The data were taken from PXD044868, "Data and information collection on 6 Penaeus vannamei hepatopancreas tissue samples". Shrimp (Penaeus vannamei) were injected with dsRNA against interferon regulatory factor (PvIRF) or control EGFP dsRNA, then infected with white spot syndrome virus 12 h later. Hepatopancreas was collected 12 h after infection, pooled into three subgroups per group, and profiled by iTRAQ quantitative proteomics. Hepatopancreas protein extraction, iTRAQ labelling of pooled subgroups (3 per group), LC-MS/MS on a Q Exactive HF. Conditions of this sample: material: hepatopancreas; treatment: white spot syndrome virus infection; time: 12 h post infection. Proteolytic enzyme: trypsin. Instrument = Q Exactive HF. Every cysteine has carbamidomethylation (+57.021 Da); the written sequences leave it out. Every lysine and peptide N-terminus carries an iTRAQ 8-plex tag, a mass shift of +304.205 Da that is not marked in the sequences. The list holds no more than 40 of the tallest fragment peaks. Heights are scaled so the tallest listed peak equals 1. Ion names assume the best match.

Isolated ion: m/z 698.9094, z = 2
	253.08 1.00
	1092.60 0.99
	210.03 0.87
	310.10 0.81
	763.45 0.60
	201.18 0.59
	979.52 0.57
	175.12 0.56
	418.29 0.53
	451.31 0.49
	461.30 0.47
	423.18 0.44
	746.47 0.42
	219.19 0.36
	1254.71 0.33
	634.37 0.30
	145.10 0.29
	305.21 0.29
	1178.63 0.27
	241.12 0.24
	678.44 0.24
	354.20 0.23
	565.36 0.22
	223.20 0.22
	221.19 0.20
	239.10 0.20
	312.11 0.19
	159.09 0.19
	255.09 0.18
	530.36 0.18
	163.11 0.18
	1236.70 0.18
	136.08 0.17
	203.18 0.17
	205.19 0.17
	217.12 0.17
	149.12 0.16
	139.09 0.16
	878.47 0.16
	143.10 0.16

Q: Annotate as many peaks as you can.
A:
- 175.12: y1 +R
- 763.45: y6
- 878.47: y7 +D
- 979.52: y8 +T
- 418.29: b1 +L
- 634.37: b3 +TD
- 1092.60: b7-NH3

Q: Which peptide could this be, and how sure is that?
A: LTDLQSFLR (0.98)